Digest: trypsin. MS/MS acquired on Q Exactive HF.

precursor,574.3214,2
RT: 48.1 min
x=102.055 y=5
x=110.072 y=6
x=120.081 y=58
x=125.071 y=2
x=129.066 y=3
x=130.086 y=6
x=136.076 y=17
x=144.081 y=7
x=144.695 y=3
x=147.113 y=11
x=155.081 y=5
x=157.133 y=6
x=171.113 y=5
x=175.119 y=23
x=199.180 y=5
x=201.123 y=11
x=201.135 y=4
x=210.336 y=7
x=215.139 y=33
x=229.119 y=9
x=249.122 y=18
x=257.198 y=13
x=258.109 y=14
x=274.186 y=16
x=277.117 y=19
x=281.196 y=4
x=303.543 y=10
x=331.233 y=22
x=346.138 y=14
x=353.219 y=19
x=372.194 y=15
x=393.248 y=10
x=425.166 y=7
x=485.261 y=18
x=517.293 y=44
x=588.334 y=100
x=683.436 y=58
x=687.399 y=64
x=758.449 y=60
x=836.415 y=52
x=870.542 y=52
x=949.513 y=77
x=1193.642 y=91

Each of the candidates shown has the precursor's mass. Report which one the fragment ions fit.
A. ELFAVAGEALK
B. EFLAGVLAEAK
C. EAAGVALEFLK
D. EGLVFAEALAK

Option A: ELFAVAGEALK.

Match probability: 98%
Fragment assignments: {"102.055": "a1", "120.081": "imm F", "129.066": "AG internal", "130.086": "y1-NH3", "147.113": "y1", "171.113": "AV internal", "215.139": "a2", "258.109": "AGE internal", "331.233": "y3", "372.194": "b3-H2O", "517.293": "y5", "588.334": "y6", "687.399": "y7", "758.449": "y8"}